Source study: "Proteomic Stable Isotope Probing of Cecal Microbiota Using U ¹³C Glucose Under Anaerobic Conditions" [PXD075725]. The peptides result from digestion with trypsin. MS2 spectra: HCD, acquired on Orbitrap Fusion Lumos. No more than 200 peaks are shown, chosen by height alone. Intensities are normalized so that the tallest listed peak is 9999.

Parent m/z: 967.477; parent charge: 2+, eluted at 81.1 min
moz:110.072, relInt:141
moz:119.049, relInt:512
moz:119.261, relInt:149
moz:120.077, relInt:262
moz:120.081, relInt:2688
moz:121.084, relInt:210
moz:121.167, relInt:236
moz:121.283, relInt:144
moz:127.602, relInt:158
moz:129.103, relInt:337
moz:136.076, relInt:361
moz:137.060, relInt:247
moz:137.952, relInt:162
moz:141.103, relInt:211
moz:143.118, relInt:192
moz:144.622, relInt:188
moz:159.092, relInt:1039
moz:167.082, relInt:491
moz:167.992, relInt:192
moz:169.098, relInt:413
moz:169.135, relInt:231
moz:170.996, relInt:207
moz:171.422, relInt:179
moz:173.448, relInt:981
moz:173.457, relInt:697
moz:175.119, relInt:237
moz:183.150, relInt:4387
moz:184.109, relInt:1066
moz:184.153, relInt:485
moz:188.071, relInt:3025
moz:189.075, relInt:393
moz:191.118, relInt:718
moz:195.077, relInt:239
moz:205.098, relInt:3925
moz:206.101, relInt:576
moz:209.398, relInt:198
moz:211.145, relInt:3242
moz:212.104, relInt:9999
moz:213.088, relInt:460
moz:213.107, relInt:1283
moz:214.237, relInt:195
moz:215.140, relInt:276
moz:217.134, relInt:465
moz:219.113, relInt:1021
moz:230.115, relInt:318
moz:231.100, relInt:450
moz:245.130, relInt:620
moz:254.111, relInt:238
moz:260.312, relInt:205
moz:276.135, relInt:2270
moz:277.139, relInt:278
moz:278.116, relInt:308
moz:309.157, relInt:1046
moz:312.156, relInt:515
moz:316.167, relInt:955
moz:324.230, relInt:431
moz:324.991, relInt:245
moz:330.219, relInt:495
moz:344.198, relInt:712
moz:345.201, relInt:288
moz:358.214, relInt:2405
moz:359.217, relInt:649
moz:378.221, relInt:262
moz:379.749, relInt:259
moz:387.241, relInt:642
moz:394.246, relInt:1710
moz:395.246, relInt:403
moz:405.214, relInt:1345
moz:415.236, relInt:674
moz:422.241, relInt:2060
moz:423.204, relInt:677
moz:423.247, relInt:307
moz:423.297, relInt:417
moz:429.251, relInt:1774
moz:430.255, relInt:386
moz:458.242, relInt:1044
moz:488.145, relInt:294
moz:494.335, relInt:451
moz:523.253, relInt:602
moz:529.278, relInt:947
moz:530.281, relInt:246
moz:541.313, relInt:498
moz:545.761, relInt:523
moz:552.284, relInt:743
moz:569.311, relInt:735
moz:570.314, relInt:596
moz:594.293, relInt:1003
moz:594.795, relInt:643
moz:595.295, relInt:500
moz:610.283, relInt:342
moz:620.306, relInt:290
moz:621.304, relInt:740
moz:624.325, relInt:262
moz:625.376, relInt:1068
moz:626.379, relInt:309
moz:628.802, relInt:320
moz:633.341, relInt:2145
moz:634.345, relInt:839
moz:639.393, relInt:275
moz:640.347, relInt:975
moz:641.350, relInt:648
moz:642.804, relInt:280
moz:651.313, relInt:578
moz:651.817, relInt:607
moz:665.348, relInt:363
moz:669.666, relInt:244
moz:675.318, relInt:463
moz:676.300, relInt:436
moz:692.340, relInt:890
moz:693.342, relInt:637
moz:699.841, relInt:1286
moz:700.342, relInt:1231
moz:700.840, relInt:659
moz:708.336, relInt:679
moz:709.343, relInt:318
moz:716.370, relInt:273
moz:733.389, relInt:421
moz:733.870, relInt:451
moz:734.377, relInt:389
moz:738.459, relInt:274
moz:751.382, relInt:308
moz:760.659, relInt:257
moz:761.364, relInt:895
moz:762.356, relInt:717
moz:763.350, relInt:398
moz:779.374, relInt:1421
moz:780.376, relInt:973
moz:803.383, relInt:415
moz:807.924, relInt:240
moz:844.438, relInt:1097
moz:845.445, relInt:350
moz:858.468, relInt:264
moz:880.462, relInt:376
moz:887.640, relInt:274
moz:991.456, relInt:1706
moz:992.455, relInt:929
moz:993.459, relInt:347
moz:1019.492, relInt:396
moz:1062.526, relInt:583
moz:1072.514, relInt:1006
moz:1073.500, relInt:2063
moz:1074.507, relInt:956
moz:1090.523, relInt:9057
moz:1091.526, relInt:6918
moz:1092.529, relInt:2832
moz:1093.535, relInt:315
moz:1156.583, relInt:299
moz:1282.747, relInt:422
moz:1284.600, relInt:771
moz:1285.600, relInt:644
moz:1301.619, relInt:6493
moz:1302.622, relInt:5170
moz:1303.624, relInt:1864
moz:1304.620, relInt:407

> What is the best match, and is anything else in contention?
APFVNYSPDVPNPLFAW
Assignment confidence: confident

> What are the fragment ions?
b10+ = 1090.523, b10+ isotope = 1091.526, b12+ = 1301.619, b12+ isotope = 1302.622, y1+ = 205.098, b10+ 2nd isotope = 1092.529, imm(F) = 120.081, PLF internal = 358.214, y2+ = 276.135, y5+ = 633.341, b10-NH3+ = 1073.500, PNPL internal = 422.241, b12+ 2nd isotope = 1303.624, PLFA internal = 429.251, b9+ = 991.456, b7+ = 779.374, y7+ = 844.438, PNP internal = 309.157, PFVN internal = 458.242, imm(W) = 159.092, b10-H2O+ = 1072.514, PNPLFA internal = 640.347, b7+ isotope = 780.376, b10-NH3+ isotope = 1074.507, b3+ = 316.167, b5+ = 529.278, b9+ isotope = 992.455, b7-H2O+ = 761.364, b6+ = 692.340, y5+ isotope = 634.345, b12-NH3+ = 1284.600, PFVNY internal = 621.304, PNPLF internal = 569.311, PFV internal = 344.198, PFVNYS internal = 708.336, y3+ = 423.204, b4+ = 415.236, PLF internal isotope = 359.217, PNPLFA internal isotope = 641.350, b12-NH3+ isotope = 1285.600, a4+ = 387.241, b6+ isotope = 693.342, PDVPN internal = 523.253, a10+ = 1062.526, y1+ isotope = 206.101, PDV internal = 312.156, b6-NH3+ = 675.318, b2+ = 169.098, b12+ 3rd isotope = 1304.620, PLFA internal isotope = 430.255, imm(Y) = 136.076, y7+ isotope = 845.445, b9+ 2nd isotope = 993.459, PFVNYS internal isotope = 709.343, b10+ 3rd isotope = 1093.535, a7+ = 751.382, PNPL internal isotope = 423.247, PDVPNP internal = 620.306, PFV internal isotope = 345.201, y2+ isotope = 277.139, b5+ isotope = 530.281, a2+ = 141.103, imm(F) isotope = 121.084

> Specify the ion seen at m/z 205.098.
Peak m/z 205.098 -> y1+: the last residue (W), charge 1+.

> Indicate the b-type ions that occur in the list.
b2, b3, b4, b5, b6, b7, b9, b10 and b12.